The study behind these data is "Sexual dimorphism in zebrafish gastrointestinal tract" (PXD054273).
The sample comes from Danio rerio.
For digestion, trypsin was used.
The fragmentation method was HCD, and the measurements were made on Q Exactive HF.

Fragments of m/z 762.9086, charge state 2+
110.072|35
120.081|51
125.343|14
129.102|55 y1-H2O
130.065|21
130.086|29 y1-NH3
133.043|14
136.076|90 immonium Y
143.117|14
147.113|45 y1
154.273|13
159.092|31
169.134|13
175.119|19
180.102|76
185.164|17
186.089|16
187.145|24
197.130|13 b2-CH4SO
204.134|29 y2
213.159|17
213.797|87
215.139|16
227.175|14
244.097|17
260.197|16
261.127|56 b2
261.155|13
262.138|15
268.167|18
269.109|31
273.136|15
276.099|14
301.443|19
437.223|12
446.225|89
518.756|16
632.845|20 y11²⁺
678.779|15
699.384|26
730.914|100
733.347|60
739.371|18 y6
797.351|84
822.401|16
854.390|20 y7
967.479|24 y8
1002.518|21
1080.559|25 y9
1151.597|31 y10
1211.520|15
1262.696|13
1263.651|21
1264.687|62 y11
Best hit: IM(+15.99)IALLDRDYTGK (confident)
PTMs: oxidation on M2; Mass error: +0.6 ppm; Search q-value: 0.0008; Precursor neutral mass: 1523.803 Da; Order taken from the database: I1-M2, R8-T11